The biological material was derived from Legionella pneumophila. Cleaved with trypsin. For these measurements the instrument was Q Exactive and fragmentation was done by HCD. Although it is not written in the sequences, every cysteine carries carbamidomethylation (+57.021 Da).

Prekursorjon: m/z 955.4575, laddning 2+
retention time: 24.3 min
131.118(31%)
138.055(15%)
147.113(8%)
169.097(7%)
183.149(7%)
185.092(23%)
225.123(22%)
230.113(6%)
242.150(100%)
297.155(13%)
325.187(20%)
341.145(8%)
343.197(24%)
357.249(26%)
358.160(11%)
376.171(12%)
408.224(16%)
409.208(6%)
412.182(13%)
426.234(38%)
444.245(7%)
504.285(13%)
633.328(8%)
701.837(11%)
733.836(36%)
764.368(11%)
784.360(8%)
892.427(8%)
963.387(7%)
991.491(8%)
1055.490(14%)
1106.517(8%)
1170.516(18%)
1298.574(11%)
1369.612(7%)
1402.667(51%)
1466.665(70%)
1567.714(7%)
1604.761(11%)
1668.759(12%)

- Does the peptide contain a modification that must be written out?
  Yes. Reportable: oxidation on M13.

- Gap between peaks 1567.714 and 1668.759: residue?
  Subtraction gives 101.045, which matches the residue mass of threonine (T) (101.048).

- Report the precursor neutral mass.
  Using (m/z − 1.00728) × 2, the mass is 1908.900 Da.

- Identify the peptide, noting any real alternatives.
  1) LQTTPAQDYQMEM[+15.9949]PIK | high, 99%

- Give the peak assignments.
  147.113 -> y1 | 357.249 -> y3 | 504.285 -> y4 | 633.328 -> y5 | 764.368 -> y6 | 892.427 -> y7 | 1055.490 -> y8 | 1170.516 -> y9 | 1298.574 -> y10 | 1369.612 -> y11 | 1466.665 -> y12 | 733.836 -> y12 2+ | 1567.714 -> y13 | 784.360 -> y13 2+ | 1668.759 -> y14 | 242.150 -> b2 | 343.197 -> b3 | 444.245 -> b4 | 991.491 -> y8-CH4SO | 1106.517 -> y9-CH4SO | 1402.667 -> y12-CH4SO | 701.837 -> y12-CH4SO 2+ | 1604.761 -> y14-CH4SO | 225.123 -> b2-NH3 | 325.187 -> b3-H2O | 426.234 -> b4-H2O | 169.097 -> int PA | 230.113 -> int QT | 297.155 -> int PAQ | 412.182 -> int PAQD